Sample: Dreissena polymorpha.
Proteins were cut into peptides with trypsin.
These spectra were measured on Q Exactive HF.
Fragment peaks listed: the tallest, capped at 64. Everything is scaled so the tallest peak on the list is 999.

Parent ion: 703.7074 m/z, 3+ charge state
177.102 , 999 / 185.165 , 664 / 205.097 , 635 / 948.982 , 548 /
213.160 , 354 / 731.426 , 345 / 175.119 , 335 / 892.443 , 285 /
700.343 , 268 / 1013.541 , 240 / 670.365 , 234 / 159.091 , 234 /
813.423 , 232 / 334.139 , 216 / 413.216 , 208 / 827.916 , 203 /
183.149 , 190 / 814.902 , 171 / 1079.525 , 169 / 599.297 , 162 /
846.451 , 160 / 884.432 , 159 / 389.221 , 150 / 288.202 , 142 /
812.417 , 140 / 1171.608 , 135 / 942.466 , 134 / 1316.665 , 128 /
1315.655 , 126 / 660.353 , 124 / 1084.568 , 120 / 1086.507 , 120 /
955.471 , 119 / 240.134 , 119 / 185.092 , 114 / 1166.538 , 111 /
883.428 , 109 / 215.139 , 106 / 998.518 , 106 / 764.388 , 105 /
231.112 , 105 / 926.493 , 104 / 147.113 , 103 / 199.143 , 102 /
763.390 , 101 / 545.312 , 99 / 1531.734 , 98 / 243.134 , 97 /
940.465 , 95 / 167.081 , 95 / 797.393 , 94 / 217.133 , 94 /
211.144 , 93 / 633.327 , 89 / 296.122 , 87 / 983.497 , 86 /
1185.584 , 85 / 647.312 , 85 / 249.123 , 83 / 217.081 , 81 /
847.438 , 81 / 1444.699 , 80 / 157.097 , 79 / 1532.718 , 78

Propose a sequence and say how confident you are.
LVLEEADRSLHDALC(cam)VIR (very high)

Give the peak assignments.
- y1, 175.12
- a2, 185.17
- b2, 213.16
- y2, 288.20
- y11^2+, 670.37
- y6, 731.43
- y13^2+, 763.39
- y14^2+, 827.92
- y7, 846.45
- y15-H2O^2+, 883.43
- y15^2+, 892.44
- b8, 926.49
- y16-NH3^2+, 940.47
- y16^2+, 948.98
- y8, 983.50
- y17^2+, 998.52
Likely co-fragmented peptide: GFEFPSEGSSASLLTWHEK (3+), giving y1 147.11, b2 205.10, b3 334.14, y3 413.22, y4 599.30, y5 700.34, y6 813.42, y8 1013.54, y10 1171.61, y12 1315.66, y13 1444.70, y14 1531.73